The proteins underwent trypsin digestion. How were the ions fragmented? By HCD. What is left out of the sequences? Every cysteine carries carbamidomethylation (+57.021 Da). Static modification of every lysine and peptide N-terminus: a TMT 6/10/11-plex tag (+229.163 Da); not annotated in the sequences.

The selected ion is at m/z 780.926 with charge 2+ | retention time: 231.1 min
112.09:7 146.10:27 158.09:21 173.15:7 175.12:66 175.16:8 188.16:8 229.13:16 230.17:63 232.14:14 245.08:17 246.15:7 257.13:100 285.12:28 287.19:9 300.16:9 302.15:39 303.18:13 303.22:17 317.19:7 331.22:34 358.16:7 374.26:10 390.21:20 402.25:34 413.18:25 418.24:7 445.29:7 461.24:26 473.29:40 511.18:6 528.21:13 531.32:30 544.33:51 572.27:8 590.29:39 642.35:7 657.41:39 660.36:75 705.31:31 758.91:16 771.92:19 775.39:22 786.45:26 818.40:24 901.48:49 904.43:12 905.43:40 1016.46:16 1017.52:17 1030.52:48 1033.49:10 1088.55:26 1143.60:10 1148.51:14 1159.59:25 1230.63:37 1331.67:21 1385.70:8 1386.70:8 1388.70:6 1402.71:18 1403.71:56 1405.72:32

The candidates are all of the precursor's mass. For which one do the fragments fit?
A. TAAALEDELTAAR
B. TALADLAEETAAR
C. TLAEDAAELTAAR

It's A: TAAALEDELTAAR.

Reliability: 0.99
Peak assignments:
| m/z | ion |
|---|---|
| 660.36 | y6 |
| 175.12 | y1 |
| 230.17 | cleaved tag |
| 544.33 | b4 |
| 901.48 | b7 |
| 1030.52 | b8 |
| 473.29 | b3 |
| 657.41 | b5 |
| 1230.63 | y12 |
| 331.22 | b1 |
| 402.25 | b2 |
| 531.32 | y5 |
| 1088.55 | y10 |
| 786.45 | b6 |
| 1159.59 | y11 |
| 775.39 | y7 |
| 158.09 | y1-NH3 |
| 771.92 | precursor-H2O++ |
| 303.22 | a1 |
| 245.08 | ED internal |
| 1017.52 | y9 |
| 229.13 | y2-NH3 |
| 904.43 | y8 |
| 374.26 | a2 |
| 1143.60 | b9 |
| 300.16 | y3-NH3 |
| 445.29 | a3 |
| 112.09 | immonium R-NH3 |
| 317.19 | y3 |
| 642.35 | y6-H2O |
| 358.16 | LED internal |
| 418.24 | y4 |
| 246.15 | y2 |